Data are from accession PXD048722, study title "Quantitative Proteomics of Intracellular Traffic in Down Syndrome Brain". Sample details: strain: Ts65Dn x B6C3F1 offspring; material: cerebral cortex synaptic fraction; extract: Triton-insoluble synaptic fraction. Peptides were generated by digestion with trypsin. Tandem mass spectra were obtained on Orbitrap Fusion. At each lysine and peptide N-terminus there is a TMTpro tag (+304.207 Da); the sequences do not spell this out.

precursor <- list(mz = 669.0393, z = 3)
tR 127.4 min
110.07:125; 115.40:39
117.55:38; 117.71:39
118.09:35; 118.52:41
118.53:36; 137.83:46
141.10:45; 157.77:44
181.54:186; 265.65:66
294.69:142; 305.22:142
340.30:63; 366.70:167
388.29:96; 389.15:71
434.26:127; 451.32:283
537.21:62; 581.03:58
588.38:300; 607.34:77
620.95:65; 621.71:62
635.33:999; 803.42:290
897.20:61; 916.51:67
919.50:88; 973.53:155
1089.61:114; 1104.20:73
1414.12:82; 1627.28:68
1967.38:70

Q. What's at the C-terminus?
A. Lysine, i.e. K.

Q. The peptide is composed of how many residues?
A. Number of residues: 13.

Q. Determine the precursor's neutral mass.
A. It is 2004.096 Da, since (m/z − 1.00728) × 3 gives that value.

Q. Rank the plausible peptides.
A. ESNPALGIDCLHK - 0.99

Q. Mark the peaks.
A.
b3: 635.33
y2: 588.38
b5: 803.42
y1: 451.32
b7: 973.53
y2^2: 294.69
tag ion: 305.22
b1: 434.26
Imm-H: 110.07
y7: 1089.61
y5: 919.50
a3: 607.34
internal-GIDC: 389.15
b6: 916.51

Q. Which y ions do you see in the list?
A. y1, y2, y5 and y7.

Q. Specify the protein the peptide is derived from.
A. T-complex protein 1 subunit epsilon (Cct5, P80316), residues 484 to 496.

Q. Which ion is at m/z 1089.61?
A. The ion y7 accounts for m/z 1089.61: the last 7 residues (GIDCLHK), charge 1+.